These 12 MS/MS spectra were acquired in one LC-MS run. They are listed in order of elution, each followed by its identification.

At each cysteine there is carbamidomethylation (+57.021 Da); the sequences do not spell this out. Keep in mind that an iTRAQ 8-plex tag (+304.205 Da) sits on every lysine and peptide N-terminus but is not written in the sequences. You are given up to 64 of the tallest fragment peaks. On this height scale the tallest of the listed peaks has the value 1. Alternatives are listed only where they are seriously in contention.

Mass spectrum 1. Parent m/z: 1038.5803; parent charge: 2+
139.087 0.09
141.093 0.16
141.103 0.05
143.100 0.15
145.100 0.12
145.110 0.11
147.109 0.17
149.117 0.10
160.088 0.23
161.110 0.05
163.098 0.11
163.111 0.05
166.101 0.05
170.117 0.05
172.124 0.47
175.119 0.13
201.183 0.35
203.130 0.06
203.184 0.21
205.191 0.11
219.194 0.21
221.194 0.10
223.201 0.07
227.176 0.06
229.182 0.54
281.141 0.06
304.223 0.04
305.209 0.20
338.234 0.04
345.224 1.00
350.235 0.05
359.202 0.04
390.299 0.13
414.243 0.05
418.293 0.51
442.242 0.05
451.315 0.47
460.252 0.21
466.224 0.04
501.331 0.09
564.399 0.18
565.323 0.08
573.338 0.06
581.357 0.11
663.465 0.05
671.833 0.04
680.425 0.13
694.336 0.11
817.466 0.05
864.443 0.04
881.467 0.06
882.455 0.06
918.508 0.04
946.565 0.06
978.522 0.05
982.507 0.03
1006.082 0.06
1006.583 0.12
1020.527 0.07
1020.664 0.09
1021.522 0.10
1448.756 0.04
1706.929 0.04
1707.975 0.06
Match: IM(+15.99)TSGATGTNSAVIK via the M+1 peak (prob. 95%)
Modified residues: oxidation on M2
Formula: C74[13C]14H155N23[15N]2O29S
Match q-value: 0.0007
Source protein: DNA recombination-mediator protein A (MAE_50390, B0JWX4)
Precursor neutral mass: 2075.146 Da (M+1 peak)
Fragment ions: 451.315 (y1) | 564.399 (y2) | 663.465 (y3) | 418.293 (b1) | 565.323 (b2) | 881.467 (b6) | 982.507 (b7) | 501.331 (b2-CH4SO) | 817.466 (b6-CH4SO) | 918.508 (b7-CH4SO) | 1021.522 (b8-H2O) | 390.299 (a1) | 1006.082 (parent-CH4SO(2+)) | 305.209 (cleaved tag) | 1006.583 (parent-CH4SO(2+) iso1)

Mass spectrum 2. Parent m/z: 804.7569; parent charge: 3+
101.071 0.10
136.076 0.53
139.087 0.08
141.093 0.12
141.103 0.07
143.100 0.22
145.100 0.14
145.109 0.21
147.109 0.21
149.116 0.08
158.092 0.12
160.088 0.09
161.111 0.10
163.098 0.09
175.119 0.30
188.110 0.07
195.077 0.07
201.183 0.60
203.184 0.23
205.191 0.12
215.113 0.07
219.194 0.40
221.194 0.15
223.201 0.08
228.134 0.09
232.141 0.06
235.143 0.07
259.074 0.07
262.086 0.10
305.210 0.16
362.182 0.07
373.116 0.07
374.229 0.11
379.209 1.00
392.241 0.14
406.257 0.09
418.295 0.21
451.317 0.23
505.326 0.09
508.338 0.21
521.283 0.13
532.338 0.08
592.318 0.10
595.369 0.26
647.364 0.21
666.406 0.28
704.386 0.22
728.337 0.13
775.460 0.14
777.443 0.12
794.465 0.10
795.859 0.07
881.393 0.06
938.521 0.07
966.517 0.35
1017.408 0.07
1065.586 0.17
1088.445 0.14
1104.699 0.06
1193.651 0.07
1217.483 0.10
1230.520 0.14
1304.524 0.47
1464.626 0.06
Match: LNDGVYVQM(+15.99)NYQASGK via the M+1 peak (prob. 95%)
Modified residues: oxidation on M9
Formula: C91[13C]14H167N27[15N]2O33S
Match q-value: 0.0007
Source protein: Small ribosomal subunit protein bS6 (rpsF, B0JSQ9)
Precursor neutral mass: 2411.249 Da (M+1 peak)
Fragment ions: 451.317 (y1) | 508.338 (y2) | 595.369 (y3) | 666.406 (y4) | 794.465 (y5) | 418.295 (b1) | 532.338 (b2) | 647.364 (b3) | 704.386 (b4) | 966.517 (b6) | 1065.586 (b7) | 1193.651 (b8) | 777.443 (y5-NH3) | 938.521 (a6) | 101.071 (immonium Q) | 136.076 (immonium Y) | 305.210 (cleaved tag)

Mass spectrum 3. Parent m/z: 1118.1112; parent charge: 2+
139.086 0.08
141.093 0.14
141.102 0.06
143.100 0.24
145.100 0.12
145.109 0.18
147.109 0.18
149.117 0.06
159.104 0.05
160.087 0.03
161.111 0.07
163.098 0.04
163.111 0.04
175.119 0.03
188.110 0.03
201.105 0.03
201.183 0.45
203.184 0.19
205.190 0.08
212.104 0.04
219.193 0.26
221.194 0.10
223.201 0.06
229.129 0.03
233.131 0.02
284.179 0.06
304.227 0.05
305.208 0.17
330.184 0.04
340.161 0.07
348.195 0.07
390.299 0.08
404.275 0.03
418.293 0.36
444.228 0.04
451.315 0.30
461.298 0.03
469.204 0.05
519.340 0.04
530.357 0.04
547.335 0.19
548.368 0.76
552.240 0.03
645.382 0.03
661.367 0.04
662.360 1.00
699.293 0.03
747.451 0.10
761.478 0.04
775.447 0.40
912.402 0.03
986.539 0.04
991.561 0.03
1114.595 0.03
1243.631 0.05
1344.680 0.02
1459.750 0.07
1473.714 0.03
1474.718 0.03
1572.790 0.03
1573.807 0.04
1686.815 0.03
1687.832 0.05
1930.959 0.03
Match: LEDLPNQETEVNPK via the M+1 peak (prob. 99%)
Modified residues: only the fixed ones
Formula: C83[13C]14H160N24[15N]2O33
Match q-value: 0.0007
Source protein: ABC-transporter ATP-binding protein (mcnF, B0JJX4)
Precursor neutral mass: 2234.208 Da (M+1 peak)
Fragment ions: 451.315 (y1) | 548.368 (y2) | 761.478 (y4) | 991.561 (y6) | 1459.750 (y10) | 418.293 (b1) | 547.335 (b2) | 662.360 (b3) | 775.447 (b4) | 986.539 (b6) | 1114.595 (b7) | 1243.631 (b8) | 1344.680 (b9) | 1473.714 (b10) | 1572.790 (b11) | 1686.815 (b12) | 530.357 (y2-H2O) | 645.382 (y3-NH3) | 390.299 (a1) | 519.340 (a2) | 747.451 (a4) | 340.161 (internal PNQ) | 699.293 (internal PNQETE) | 305.208 (cleaved tag) | 1474.718 (b10 iso1) | 1687.832 (b12 iso1)

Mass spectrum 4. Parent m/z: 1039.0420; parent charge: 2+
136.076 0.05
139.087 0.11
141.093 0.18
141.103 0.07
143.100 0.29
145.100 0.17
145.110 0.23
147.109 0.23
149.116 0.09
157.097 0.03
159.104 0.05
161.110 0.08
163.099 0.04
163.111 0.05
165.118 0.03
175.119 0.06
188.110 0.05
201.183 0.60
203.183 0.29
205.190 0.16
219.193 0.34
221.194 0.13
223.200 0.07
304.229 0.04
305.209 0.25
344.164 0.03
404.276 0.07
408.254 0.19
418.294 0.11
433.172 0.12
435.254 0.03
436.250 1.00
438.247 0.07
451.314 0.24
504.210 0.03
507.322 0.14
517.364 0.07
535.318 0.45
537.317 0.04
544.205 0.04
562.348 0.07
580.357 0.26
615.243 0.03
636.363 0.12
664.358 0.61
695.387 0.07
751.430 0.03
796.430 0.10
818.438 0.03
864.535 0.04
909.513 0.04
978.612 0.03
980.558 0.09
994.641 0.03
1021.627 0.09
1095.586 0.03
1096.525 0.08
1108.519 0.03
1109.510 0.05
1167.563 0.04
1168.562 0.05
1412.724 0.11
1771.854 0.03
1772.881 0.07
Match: MVEPGYDALTDEK via the M+1 peak (prob. 99%)
Modified residues: only the fixed ones
Formula: C77[13C]14H146N20[15N]2O30S
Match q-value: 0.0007
Source protein: Isocitrate dehydrogenase [NADP] (icd, B0JL76)
Precursor neutral mass: 2076.069 Da (M+1 peak)
Fragment ions: 451.314 (y1) | 580.357 (y2) | 695.387 (y3) | 796.430 (y4) | 909.513 (y5) | 980.558 (y6) | 1095.586 (y7) | 1412.724 (y10) | 436.250 (b1) | 535.318 (b2) | 664.358 (b3) | 818.438 (b5) | 1096.525 (b7) | 1167.563 (b8) | 562.348 (y2-H2O) | 408.254 (a1) | 507.322 (a2) | 636.363 (a3) | 433.172 (internal PGYD) | 504.210 (internal PGYDA) | 136.076 (immonium Y) | 305.209 (cleaved tag) | 1168.562 (b8 iso1)

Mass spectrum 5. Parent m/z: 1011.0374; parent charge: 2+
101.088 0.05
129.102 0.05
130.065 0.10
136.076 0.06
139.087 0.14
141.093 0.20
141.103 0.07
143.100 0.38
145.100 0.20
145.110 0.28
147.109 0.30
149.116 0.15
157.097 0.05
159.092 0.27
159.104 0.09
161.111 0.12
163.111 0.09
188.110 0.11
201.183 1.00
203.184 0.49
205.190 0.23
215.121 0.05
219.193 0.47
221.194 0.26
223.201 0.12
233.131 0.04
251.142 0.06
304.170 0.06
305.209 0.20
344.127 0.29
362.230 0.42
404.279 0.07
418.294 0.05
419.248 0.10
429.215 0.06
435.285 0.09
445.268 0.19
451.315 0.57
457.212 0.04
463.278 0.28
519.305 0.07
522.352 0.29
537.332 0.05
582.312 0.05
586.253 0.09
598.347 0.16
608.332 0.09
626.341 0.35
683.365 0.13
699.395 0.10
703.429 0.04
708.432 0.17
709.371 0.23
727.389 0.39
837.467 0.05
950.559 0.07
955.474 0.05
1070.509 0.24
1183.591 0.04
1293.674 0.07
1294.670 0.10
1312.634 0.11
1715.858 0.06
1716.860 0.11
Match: GTYTPMDIEWAK via the M+1 peak (prob. 99%)
Modified residues: only the fixed ones
Formula: C78[13C]14H142N20[15N]2O26S
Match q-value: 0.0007
Source protein: Phosphoenolpyruvate synthase (MAE_02620, B0JM67)
Precursor neutral mass: 2020.060 Da (M+1 peak)
Fragment ions: 451.315 (y1) | 522.352 (y2) | 708.432 (y3) | 837.467 (y4) | 950.559 (y5) | 1293.674 (y8) | 362.230 (b1) | 463.278 (b2) | 626.341 (b3) | 727.389 (b4) | 955.474 (b6) | 1070.509 (b7) | 1183.591 (b8) | 1312.634 (b9) | 445.268 (b2-H2O) | 608.332 (b3-H2O) | 435.285 (a2) | 598.347 (a3) | 699.395 (a4) | 344.127 (internal PMD) | 457.212 (internal PMDI) | 586.253 (internal PMDIE) | 136.076 (immonium Y) | 159.092 (immonium W) | 305.209 (cleaved tag) | 1294.670 (y8 iso1)

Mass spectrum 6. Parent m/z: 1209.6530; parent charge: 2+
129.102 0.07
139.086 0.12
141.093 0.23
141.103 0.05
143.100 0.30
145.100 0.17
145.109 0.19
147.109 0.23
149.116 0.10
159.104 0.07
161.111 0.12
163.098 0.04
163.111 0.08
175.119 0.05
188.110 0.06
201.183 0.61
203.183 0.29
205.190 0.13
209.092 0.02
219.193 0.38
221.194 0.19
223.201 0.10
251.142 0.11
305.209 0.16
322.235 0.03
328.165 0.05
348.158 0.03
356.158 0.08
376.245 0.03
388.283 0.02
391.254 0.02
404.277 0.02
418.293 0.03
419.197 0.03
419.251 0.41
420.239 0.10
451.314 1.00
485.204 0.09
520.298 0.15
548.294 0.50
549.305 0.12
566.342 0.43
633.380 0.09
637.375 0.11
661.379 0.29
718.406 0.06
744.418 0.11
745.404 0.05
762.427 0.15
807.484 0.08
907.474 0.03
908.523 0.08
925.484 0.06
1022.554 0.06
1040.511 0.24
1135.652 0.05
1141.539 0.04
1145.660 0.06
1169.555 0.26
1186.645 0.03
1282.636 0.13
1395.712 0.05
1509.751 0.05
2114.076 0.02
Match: NELTYDEILNTGLAN(+0.98)K via the M+1 peak (prob. 90%)
Modified residues: deamidation on N15
Formula: C92[13C]14H173N25[15N]2O36
Source protein: Photosystem II extrinsic protein O (psbO, B0JTE4)
Precursor neutral mass: 2417.291 Da (M+1 peak)
Fragment ions: 451.314 (y1) | 566.342 (y2) | 637.375 (y3) | 807.484 (y5) | 908.523 (y6) | 1022.554 (y7) | 1135.652 (y8) | 419.251 (b1) | 548.294 (b2) | 661.379 (b3) | 762.427 (b4) | 925.484 (b5) | 1040.511 (b6) | 1169.555 (b7) | 1282.636 (b8) | 1395.712 (b9) | 1509.751 (b10) | 549.305 (y2-NH3) | 744.418 (b4-H2O) | 745.404 (b4-NH3) | 907.474 (b5-H2O) | 391.254 (a1) | 520.298 (a2) | 633.380 (a3) | 305.209 (cleaved tag)

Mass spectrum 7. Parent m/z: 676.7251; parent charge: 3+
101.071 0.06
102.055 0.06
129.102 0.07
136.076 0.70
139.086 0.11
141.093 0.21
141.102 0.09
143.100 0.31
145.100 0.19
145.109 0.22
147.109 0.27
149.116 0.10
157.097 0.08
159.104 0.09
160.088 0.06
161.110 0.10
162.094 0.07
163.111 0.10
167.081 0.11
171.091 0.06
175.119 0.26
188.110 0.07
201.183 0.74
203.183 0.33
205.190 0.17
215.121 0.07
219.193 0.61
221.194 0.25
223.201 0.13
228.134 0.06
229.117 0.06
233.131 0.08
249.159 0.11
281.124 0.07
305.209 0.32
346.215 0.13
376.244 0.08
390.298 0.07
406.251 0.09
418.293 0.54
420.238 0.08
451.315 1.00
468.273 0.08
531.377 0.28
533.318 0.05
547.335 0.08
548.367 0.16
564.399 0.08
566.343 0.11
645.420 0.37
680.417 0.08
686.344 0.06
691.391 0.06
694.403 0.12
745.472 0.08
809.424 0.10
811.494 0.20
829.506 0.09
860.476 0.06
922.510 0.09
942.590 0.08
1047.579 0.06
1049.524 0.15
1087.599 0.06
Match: LINPSIYLDQDK via the M+1 peak (prob. 99%)
Modified residues: only the fixed ones
Formula: C78[13C]14H151N21[15N]2O27
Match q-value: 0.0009
Source protein: Translocation and assembly module TamB C-terminal domain-containing protein (MAE_43590, B0JSM3)
Precursor neutral mass: 2027.153 Da (M+1 peak)
Fragment ions: 451.315 (y1) | 566.343 (y2) | 694.403 (y3) | 809.424 (y4) | 922.510 (y5) | 418.293 (b1) | 531.377 (b2) | 645.420 (b3) | 829.506 (b5) | 942.590 (b6) | 811.494 (b5-H2O) | 390.298 (a1) | 101.071 (immonium Q) | 136.076 (immonium Y) | 305.209 (cleaved tag)

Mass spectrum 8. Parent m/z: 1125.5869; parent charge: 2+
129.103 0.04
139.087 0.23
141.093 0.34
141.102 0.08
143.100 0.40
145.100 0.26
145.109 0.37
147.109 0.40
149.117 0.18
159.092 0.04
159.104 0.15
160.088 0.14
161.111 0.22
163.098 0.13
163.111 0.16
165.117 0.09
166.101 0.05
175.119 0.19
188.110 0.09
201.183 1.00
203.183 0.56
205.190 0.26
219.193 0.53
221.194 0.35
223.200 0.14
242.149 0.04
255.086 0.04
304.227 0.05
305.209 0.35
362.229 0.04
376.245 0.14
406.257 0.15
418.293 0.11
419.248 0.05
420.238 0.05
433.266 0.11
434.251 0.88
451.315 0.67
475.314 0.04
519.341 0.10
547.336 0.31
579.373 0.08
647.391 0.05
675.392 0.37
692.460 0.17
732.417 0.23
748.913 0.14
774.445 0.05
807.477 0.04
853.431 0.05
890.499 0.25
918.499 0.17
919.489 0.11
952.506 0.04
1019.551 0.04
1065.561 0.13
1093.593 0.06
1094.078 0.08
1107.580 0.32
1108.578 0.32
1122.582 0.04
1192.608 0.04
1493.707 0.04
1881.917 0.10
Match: ELQGWFTM(+15.99)EDLQK via the M+1 peak (prob. 99%)
Modified residues: oxidation on M8
Formula: C87[13C]14H157N23[15N]2O30S
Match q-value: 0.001
Source protein: Periplasmic protein (MAE_40910, B0JR44)
Precursor neutral mass: 2249.159 Da (M+1 peak)
Fragment ions: 451.315 (y1) | 579.373 (y2) | 692.460 (y3) | 807.477 (y4) | 434.251 (b1) | 547.336 (b2) | 675.392 (b3) | 732.417 (b4) | 918.499 (b5) | 1065.561 (b6) | 919.489 (y5-NH3) | 1493.707 (b10-CH4SO) | 406.257 (a1) | 519.341 (a2) | 647.391 (a3) | 890.499 (a5) | 159.092 (immonium W) | 305.209 (cleaved tag)

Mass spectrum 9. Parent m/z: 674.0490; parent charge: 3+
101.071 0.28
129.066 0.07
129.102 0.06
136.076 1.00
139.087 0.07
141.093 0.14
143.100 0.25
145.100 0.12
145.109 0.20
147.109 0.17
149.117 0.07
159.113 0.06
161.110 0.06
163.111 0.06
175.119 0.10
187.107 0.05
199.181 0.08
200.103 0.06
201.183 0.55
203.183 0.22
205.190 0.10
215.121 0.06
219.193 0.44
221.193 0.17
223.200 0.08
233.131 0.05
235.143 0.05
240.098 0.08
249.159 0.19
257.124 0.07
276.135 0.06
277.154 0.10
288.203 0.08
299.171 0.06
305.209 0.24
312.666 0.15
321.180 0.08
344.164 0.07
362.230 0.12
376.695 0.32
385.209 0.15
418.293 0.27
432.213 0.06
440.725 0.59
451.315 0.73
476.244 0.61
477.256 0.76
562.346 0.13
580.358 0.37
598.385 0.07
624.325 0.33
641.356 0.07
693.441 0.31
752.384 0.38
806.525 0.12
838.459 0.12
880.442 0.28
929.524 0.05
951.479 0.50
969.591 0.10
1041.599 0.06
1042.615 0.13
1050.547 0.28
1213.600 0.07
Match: GDFQQAVYLLEK via the M+1 peak (prob. 99%)
Modified residues: only the fixed ones
Formula: C79[13C]14H147N21[15N]2O26
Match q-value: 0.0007
Source protein: Hydrophobic amino acid uptake ABC-transporter (MAE_24210, B0JH91)
Precursor neutral mass: 2019.125 Da (M+1 peak)
Fragment ions: 451.315 (y1) | 580.358 (y2) | 693.441 (y3) | 806.525 (y4) | 969.591 (y5) | 362.230 (b1) | 477.256 (b2) | 624.325 (b3) | 752.384 (b4) | 880.442 (b5) | 951.479 (b6) | 1050.547 (b7) | 1213.600 (b8) | 562.346 (y2-H2O) | 200.103 (internal QA) | 249.159 (internal YL-CO) | 257.124 (internal QQ) | 276.135 (internal FQ) | 277.154 (internal YL) | 299.171 (internal QAV) | 101.071 (immonium Q) | 136.076 (immonium Y) | 305.209 (cleaved tag)

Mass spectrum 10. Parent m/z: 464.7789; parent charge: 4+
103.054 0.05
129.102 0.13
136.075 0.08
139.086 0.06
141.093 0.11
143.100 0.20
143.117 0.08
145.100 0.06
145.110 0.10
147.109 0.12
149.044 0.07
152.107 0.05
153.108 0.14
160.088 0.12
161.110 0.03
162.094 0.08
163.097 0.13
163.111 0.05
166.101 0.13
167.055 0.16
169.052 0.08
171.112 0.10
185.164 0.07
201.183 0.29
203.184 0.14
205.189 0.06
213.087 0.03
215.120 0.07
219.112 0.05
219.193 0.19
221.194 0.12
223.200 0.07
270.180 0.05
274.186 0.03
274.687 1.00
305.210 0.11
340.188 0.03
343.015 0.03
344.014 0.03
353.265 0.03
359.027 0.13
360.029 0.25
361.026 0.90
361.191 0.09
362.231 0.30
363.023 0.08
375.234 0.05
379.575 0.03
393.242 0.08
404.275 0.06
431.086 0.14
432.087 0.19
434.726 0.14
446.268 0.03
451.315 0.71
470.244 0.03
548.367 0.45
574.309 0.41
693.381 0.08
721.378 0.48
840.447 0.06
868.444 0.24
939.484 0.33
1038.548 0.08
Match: GPDFFAVLGVPK via the M+1 peak (prob. 99%)
Modified residues: only the fixed ones
Formula: C75[13C]14H139N19[15N]2O21
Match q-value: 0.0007
Source protein: Putative restriction endonuclease domain-containing protein (MAE_32780, B0JLS6)
Precursor neutral mass: 1855.086 Da (M+1 peak)
Fragment ions: 451.315 (y1) | 548.367 (y2) | 274.687 (y2(2+)) | 362.231 (b1) | 574.309 (b3) | 721.378 (b4) | 868.444 (b5) | 939.484 (b6) | 1038.548 (b7) | 693.381 (a4) | 840.447 (a5) | 143.117 (internal AV-CO) | 171.112 (internal AV) | 213.087 (internal PD) | 219.112 (internal FA) | 270.180 (internal VLG) | 305.210 (cleaved tag)

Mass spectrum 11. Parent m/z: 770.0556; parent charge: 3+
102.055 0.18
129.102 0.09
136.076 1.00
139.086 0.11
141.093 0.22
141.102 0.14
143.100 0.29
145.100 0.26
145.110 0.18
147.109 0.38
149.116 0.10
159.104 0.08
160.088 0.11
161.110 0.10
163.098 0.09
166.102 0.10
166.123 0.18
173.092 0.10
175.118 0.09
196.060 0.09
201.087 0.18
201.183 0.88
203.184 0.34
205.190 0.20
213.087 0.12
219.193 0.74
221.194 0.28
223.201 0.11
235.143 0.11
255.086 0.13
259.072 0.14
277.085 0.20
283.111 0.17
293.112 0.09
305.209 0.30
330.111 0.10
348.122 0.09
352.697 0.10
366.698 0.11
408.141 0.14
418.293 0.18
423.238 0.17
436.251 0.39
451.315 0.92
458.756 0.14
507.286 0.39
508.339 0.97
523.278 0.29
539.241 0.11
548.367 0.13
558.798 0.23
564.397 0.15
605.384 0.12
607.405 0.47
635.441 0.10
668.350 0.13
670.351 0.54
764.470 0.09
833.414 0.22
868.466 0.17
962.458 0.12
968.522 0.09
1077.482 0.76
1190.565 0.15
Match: MAYYEDLAEM(+15.99)YVGK via the M+1 peak (prob. 99%)
Modified residues: oxidation on M10
Formula: C90[13C]14H159N21[15N]2O31S2
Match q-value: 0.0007
Source protein: Geranylgeranyl reductase (chlP, B0JWT7)
Precursor neutral mass: 2307.145 Da (M+1 peak)
Fragment ions: 451.315 (y1) | 508.339 (y2) | 607.405 (y3) | 436.251 (b1) | 507.286 (b2) | 670.351 (b3) | 833.414 (b4) | 962.458 (b5) | 1077.482 (b6) | 1190.565 (b7) | 330.111 (internal AEM(+15.99)-H2O) | 348.122 (internal AEM(+15.99)) | 408.141 (internal YED) | 102.055 (immonium E) | 136.076 (immonium Y) | 305.209 (cleaved tag)

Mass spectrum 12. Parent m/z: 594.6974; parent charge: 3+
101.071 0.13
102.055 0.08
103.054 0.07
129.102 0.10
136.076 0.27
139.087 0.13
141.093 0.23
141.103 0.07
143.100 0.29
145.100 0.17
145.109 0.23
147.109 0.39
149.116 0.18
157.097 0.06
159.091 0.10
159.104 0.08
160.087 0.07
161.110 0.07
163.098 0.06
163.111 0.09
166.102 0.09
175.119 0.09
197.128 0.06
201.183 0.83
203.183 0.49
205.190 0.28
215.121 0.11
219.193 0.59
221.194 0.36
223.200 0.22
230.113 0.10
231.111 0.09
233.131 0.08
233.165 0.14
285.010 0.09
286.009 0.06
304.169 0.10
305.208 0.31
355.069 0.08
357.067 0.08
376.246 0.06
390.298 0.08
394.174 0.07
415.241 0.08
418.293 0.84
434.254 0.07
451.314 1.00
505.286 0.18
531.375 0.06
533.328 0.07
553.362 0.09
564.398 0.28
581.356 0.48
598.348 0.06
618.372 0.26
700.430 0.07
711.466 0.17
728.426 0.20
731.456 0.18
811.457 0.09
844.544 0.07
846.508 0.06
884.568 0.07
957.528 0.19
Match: LYFTQIFLK via the M+1 peak (prob. 99%)
Modified residues: only the fixed ones
Formula: C74[13C]14H137N17[15N]2O19
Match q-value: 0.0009
Source protein: Allergen V5/Tpx-1 related protein (MAE_26010, B0JIC5)
Precursor neutral mass: 1781.070 Da (M+1 peak)
Fragment ions: 451.314 (y1) | 564.398 (y2) | 711.466 (y3) | 418.293 (b1) | 581.356 (b2) | 728.426 (b3) | 957.528 (b5) | 811.457 (b4-H2O) | 390.298 (a1) | 553.362 (a2) | 700.430 (a3) | 101.071 (immonium Q) | 136.076 (immonium Y) | 305.208 (cleaved tag)

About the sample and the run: The sample was sourced from Microcystis aeruginosa. The study asks how phosphorus limitation changes the proteome of the bloom-forming cyanobacterium Microcystis aeruginosa FACHB-905 and its microcystin production. Cultures were grown for 7 days at 5.4, 0.054 or 0 mg/L phosphorus, and biological replicates were combined in one 8-plex iTRAQ experiment. The runs are the 15 SCX fractions of that single labelled mixture. The sample: strain: FACHB-905; material: cells; medium: BG-11 with varied phosphorus; time: 7 days; mixed conditions: phosphorus 5.4 mg/L (2 replicates), 0.054 mg/L (3 replicates), 0 mg/L (3 replicates); fraction: SCX fraction 5. Protease for the digest: trypsin. Fragmentation was carried out by HCD, with Q Exactive HF as the instrument.